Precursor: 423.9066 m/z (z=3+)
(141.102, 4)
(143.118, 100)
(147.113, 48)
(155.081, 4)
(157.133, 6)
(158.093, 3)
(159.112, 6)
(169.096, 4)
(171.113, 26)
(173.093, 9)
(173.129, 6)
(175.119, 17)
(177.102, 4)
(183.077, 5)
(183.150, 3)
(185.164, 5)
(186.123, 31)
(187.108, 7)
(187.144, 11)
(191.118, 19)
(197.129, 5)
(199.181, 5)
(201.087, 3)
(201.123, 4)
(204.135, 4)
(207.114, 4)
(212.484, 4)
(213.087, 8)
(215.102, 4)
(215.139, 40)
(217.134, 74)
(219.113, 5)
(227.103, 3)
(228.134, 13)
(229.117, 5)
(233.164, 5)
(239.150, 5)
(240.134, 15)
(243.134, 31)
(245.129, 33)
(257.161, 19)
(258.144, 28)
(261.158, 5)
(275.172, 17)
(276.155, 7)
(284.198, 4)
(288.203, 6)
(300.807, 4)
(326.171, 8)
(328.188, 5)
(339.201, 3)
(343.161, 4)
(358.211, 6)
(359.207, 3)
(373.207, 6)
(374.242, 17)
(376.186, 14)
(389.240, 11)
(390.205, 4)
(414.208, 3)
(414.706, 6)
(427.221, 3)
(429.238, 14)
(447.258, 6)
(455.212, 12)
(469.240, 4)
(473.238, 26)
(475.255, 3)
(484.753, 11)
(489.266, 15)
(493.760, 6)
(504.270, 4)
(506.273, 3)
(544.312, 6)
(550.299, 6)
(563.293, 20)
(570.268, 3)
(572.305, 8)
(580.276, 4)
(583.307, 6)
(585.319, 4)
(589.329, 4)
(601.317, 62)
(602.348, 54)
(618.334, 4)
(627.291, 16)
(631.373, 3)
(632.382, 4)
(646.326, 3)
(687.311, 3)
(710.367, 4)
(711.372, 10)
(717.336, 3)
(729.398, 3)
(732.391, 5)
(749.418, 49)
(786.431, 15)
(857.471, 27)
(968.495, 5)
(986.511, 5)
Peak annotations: a(2) at 143.12; y(1) at 147.11; b(2) at 171.11; internal AGK at 257.16; y(2)-H2O at 258.14; y(2) at 276.16; b(3) at 284.20; internal PDL at 326.17; y(3) at 389.24; y(8)++ at 429.24; internal PDLE at 455.21; y(9)-H2O++ at 484.75; b(10)-NH3++ at 489.27; y(9)++ at 493.76; y(4) at 504.27; y(10)++ at 550.30; y(5)-H2O at 583.31; y(5) at 601.32; b(8)-NH3 at 749.42; y(7) at 786.43; y(8) at 857.47; y(9)-H2O at 968.50; y(9) at 986.51
Best match: GLLEAGKPDLEK [firm, 99%]
Formula: C56H96N14O19
Calculated monoisotopic mass: 1268.6976 Da
Precursor mass error: +0.3 ppm
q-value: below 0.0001
Measured neutral mass: 1268.698 Da
Order not fixed by the main ion series: G1-L2, G6-K7

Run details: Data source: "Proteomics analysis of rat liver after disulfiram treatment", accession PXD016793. The sample was obtained from Rattus norvegicus. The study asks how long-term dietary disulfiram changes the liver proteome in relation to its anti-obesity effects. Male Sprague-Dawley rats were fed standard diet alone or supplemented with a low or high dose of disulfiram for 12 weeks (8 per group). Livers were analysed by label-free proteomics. Conditions of this sample: strain: Sprague-Dawley; material: liver; treatment: disulfiram; dose: 100 mg/kg body weight; medium: standard diet; time: 12 weeks. The digest was prepared with trypsin. Instrument used: Q Exactive. Fragmentation used: HCD.